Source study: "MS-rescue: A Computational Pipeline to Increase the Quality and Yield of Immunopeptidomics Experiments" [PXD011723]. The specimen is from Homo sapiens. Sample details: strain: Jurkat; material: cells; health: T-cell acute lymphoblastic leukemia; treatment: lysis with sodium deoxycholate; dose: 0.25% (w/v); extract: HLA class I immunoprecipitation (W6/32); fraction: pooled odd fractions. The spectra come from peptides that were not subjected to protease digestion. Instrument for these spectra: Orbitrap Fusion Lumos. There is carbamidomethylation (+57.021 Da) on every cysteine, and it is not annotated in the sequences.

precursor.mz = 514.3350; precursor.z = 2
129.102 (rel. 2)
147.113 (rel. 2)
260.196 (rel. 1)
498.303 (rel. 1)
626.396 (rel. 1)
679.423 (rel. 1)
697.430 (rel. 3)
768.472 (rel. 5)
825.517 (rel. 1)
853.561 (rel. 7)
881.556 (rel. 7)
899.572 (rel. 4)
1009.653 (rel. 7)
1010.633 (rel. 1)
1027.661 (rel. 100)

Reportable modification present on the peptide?
No.

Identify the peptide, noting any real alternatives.
- RVLEKAALK - 0.99

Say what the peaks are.
y1 +K (147.113), y2 +L (260.196), b4 (498.303), b5 +K (626.396), b6 +A (697.430), b7 +A (768.472), b8 +L (881.556), y1-H2O (129.102), b6-H2O (679.423), a8 (853.561), p (1027.661)

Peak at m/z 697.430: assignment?
The annotation at m/z 697.430 is b6, which stands for the first 6 residues (RVLEKA), charge 1+.